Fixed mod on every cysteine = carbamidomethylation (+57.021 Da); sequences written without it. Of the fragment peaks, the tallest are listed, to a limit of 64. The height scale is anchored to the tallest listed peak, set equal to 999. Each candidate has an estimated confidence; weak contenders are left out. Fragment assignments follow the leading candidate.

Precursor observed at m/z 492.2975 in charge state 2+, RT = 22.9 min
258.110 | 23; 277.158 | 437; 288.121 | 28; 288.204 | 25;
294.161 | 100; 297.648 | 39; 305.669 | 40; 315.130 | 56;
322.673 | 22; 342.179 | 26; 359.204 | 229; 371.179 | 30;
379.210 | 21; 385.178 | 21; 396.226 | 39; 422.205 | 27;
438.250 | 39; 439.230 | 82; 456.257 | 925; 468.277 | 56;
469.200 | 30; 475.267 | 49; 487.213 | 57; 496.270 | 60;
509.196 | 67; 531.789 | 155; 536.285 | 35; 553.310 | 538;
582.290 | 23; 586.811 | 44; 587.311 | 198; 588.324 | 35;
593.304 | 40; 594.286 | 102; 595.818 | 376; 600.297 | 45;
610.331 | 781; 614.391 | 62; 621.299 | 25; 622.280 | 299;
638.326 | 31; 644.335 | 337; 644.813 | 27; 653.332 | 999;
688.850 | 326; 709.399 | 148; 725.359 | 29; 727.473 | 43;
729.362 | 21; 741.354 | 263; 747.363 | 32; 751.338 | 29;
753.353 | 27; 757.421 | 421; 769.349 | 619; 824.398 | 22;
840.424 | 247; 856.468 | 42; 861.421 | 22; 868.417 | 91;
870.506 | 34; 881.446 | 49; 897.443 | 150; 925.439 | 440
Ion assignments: 587.311 is y_5, 294.161 is y_5(2+), 644.335 is y_6, 322.673 is y_6(2+), 757.421 is y_7, 379.210 is y_7(2+), 870.506 is y_8
Peptide call: LLLGPSVER
Est. probability: 90%
Modifications: none; Molecular formula: C44H78N12O13; Mass error: -0.7 ppm; Explained intensity: 12%; Cleavages seen: 4 of 8; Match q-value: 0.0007; Protein: AMP-binding protein (MXAN_6636, Q1CXX0); Position in protein: 138-146

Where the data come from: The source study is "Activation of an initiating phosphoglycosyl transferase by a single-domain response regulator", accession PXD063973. Species sampled: Myxococcus xanthus DK 1622. Sample conditions: strain: DK1622 background; material: cells. Digestion enzyme: trypsin. Tandem mass spectra were obtained on Orbitrap Exploris 480 by means of HCD fragmentation.